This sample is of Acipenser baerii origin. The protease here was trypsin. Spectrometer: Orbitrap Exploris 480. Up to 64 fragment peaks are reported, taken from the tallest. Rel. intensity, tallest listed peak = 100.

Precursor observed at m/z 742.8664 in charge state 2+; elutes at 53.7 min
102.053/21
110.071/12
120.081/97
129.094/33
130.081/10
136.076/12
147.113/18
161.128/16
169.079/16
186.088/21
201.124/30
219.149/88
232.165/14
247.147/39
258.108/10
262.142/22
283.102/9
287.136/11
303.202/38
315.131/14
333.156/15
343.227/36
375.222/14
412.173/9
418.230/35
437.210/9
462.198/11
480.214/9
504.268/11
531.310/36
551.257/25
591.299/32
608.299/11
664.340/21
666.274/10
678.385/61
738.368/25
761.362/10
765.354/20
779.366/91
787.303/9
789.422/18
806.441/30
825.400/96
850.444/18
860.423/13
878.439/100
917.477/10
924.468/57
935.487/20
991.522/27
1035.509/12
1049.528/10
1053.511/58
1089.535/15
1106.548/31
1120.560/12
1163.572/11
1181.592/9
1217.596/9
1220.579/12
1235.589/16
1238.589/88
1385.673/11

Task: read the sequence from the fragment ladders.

The 2+ precursor ion, m/z 742.8664, has neutral mass 1483.718 Da.

In the y series, reading runs from the C-terminus and begins at water plus a proton (19.018):
y1 147.113: +128.095 = K
y2 262.142: +115.029 = D
y3 375.222: +113.080 = L/I
y4 504.268: +129.046 = E
y5 591.299: +87.031 = S
y6 738.368: +147.069 = F
y7 825.400: +87.032 = S
y8 924.468: +99.068 = V
y9 1053.511: +129.043 = E
y11 1238.589: +185.078 = a gap that could be A + N, or G + Q
y12 1385.673: +147.084 = F
Taking the last y ion from MH+ leaves 99.05 = V

The steps fix VF{185.078}EVSFSELDK, where a mass stands for residues that they leave open. Leu and Ile weigh the same, so both are written L.

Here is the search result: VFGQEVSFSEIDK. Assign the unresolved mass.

Gap 185.078 -> GQ (185.080)
The whole peptide comes to 1483.719 Da, against 1483.718 measured.

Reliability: confident, 99%
Labelled peaks:
mz,ion
147.113,y1
262.142,y2
375.222,y3
504.268,y4
591.299,y5
738.368,y6
825.400,y7
924.468,y8
1053.511,y9
1238.589,y11
1385.673,y12
247.147,b2
1035.509,y9-H2O
1163.572,y10-H2O
1220.579,y11-H2O
219.149,a2
186.088,GQ internal
258.108,QE internal
315.131,GQE internal
333.156,FGQ internal
462.198,FGQE internal
120.081,imm(F)